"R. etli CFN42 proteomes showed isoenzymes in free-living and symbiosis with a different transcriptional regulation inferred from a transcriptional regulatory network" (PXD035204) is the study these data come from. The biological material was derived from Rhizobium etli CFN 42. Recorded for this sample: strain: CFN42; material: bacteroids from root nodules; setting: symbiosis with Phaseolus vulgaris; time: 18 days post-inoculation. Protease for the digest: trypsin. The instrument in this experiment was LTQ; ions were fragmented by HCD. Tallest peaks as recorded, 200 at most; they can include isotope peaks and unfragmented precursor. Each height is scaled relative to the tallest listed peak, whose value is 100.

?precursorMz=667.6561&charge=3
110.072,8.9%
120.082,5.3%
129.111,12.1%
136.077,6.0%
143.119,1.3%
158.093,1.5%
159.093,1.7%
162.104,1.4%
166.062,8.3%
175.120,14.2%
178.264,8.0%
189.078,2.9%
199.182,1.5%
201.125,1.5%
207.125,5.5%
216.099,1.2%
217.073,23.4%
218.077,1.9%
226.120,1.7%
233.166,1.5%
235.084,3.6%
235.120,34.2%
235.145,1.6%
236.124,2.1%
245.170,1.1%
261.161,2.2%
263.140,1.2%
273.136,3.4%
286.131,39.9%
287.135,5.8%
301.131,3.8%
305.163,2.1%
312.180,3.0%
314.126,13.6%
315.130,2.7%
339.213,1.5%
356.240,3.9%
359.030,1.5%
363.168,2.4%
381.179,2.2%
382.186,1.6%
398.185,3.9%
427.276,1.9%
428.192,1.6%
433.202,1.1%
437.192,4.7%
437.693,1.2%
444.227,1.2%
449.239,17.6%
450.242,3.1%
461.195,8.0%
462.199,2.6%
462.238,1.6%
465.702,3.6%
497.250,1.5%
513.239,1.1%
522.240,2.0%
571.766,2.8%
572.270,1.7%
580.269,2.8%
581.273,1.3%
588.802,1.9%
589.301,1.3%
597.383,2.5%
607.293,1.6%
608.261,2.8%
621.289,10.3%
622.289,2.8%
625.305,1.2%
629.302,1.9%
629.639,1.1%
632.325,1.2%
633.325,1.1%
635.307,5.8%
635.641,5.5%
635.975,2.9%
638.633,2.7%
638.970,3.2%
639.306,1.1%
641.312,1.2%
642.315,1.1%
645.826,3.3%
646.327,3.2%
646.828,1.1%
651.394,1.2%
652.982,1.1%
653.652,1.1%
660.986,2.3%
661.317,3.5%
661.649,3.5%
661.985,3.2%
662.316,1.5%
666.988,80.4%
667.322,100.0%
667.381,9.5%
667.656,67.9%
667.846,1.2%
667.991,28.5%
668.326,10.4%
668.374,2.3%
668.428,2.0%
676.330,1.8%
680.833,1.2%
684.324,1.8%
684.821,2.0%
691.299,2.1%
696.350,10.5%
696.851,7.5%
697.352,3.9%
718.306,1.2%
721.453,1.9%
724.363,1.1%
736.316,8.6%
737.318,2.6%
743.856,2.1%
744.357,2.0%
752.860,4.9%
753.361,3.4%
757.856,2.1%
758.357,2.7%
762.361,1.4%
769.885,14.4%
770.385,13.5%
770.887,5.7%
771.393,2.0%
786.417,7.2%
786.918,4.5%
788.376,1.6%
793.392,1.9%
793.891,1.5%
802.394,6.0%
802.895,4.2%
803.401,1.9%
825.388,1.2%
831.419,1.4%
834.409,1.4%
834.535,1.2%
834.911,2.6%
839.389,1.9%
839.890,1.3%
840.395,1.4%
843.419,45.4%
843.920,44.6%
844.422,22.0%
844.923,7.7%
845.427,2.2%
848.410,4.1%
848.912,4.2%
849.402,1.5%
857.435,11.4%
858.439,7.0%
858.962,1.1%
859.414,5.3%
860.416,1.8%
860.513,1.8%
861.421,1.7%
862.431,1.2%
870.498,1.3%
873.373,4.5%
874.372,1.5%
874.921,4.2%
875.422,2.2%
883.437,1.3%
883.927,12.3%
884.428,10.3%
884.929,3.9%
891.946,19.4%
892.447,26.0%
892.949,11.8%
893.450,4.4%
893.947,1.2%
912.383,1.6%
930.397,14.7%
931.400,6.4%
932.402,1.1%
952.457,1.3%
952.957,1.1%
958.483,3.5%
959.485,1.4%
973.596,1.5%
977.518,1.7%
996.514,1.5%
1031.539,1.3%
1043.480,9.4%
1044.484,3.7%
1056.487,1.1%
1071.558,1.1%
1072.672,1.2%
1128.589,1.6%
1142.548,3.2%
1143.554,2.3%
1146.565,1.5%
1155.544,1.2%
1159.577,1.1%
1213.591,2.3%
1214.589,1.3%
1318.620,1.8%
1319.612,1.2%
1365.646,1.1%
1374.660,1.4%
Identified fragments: 175.12 (y1 +R), 312.18 (y2 +H), 449.24 (y3 +H), 621.29 (y5 +GD), 736.32 (y6 +D), 873.37 (y7 +H), 437.19 (y7 2+), 930.40 (y8 +G), 465.70 (y8 2+), 1043.48 (y9 +L), 522.24 (y9 2+), 1142.55 (y10 +V), 1213.59 (y11 +A), 607.29 (y11 2+), 680.83 (y12 2+ +F), 752.86 (y14 2+ +GS), 802.39 (y15 2+ +V), 883.93 (y16 2+ +Y), 952.46 (y17 2+ +H), 635.31 (y17 3+), 235.12 (b2 +PH), 398.19 (b3 +Y), 497.25 (b4 +V), 641.31 (b6 +GS), 788.38 (b7 +F), 859.41 (b8 +A), 958.48 (b9 +V), 1071.56 (b10 +L), 1128.59 (b11 +G), 158.09 (y1-NH3), 718.31 (y6-H2O), 912.38 (y8-H2O), 513.24 (y9-H2O 2+), 743.86 (y14-H2O 2+), 793.39 (y15-H2O 2+), 874.92 (y16-H2O 2+), 207.13 (a2), 831.42 (a8), 667.66 (precursor 3+), 363.17 (int(GSFA)), 110.07 (immonium H), 120.08 (immonium F), 136.08 (immonium Y), 236.12 (b2 isotope), 437.69 (y7 2+ isotope), 450.24 (y3 isotope), 622.29 (y5 isotope), 635.64 (y17 3+ isotope), 635.98 (y17 3+ 2nd isotope), 667.99 (precursor 3+ isotope), 668.33 (precursor 3+ 2nd isotope), 737.32 (y6 isotope), 744.36 (y14-H2O 2+ isotope), 753.36 (y14 2+ isotope), 793.89 (y15-H2O 2+ isotope), 802.90 (y15 2+ isotope), 803.40 (y15 2+ 2nd isotope), 860.42 (b8 isotope), 861.42 (b8 2nd isotope), 862.43 (b8 3rd isotope), 874.37 (y7 isotope), 875.42 (y16-H2O 2+ isotope), 884.43 (y16 2+ isotope), 884.93 (y16 2+ 2nd isotope), 931.40 (y8 isotope), 932.40 (y8 2nd isotope), 952.96 (y17 2+ isotope), 959.49 (b9 isotope), 1044.48 (y9 isotope), 1143.55 (y10 isotope), 1214.59 (y11 isotope)
Peptide: PHYVGSFAVLGHDGDHHR
Chance of being right: 0.99
PTMs: none; Formula: C89H125N29O25; Monoisotopic mass: 1999.9401 Da; Share of listed intensity explained: 35%; Bond coverage: 15 of 17; Specificity: one end was not made by the enzyme; Stretches of unproven order: G5-S6, G14-D15